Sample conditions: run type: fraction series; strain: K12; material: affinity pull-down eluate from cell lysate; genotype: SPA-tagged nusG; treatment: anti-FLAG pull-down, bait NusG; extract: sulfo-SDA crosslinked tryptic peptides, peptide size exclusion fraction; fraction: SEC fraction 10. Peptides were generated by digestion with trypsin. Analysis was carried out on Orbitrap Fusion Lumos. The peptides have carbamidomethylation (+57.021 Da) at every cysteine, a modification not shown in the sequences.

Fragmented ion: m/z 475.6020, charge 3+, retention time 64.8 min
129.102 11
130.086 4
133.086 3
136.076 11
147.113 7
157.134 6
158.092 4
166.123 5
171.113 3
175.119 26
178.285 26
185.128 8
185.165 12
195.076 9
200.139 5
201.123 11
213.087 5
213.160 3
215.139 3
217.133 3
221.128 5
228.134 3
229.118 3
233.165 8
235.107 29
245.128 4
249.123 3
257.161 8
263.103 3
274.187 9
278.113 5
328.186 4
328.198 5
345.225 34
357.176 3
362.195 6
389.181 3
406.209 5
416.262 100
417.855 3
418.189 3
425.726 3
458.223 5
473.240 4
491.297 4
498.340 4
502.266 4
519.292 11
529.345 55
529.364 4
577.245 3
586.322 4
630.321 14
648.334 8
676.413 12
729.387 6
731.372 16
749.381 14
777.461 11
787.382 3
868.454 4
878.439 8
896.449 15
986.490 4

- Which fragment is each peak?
  y1 175.119, y2 274.187, y3 345.225, y4 416.262, y5 529.345, y6 676.413, y7 777.461, b3 406.209, b4 519.292, b5 648.334, b6 749.381, b7 896.449, y1-NH3 158.092, y2-NH3 257.161, y3-NH3 328.198, b3-NH3 389.181, b4-NH3 502.266, b5-H2O 630.321, b6-H2O 731.372, b7-H2O 878.439, a4 491.297, a7 868.454, int LA-CO 157.134, int AV 171.113, int LA 185.128, int NI-CO 200.139, int TF-CO 221.128, int NI 228.134, int TF 249.123, int YN 278.113, int NIE 357.176, int NIET 458.223, immonium Y 136.076

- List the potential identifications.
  {"KYNIETFLAAVR": "confident, 99%"}

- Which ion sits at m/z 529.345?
  m/z 529.345 is y5: the last 5 residues (LAAVR), charge 1+.

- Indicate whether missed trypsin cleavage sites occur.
  1 missed: after K1.

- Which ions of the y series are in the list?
  y1, y2, y3, y4, y5, y6 and y7.

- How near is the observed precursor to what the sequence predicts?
  We calculate m/z 475.6014, so the error is +1.3 ppm.